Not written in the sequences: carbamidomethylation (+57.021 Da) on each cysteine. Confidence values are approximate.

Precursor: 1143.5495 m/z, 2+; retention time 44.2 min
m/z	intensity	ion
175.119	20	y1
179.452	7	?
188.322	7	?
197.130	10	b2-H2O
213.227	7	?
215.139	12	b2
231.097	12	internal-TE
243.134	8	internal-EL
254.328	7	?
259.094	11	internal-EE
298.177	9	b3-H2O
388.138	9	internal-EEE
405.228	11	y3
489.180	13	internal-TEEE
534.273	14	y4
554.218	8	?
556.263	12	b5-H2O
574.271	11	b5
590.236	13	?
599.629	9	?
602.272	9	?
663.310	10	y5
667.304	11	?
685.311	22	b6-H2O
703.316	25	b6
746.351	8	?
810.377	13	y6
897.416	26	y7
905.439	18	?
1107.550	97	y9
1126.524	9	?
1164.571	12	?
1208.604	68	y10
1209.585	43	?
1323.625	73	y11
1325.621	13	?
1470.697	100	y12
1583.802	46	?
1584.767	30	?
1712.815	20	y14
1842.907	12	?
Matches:
#1 LTTEEELFDTPLSFEEVMR	0.99
PTMs: none
Chemical formula: C101H156N22O36S
Monoisotopic mass: 2285.0773 Da
Precursor error: +3.1 ppm
Observed mass: 2285.084 Da

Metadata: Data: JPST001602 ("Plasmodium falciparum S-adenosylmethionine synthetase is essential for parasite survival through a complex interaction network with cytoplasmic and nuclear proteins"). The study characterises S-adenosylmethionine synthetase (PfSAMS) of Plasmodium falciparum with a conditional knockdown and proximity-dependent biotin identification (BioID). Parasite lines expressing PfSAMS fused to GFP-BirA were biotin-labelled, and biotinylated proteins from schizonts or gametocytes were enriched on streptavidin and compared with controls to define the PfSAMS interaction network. Conditions of this sample: organism: Plasmodium falciparum; strain: NF54; extract: streptavidin pull-down of biotinylated proteins; method: nanoLC-MS/MS Orbitrap Exploris 480 DDA positive mode. Enzyme used for proteolysis: trypsin. MS/MS fragmentation: HCD.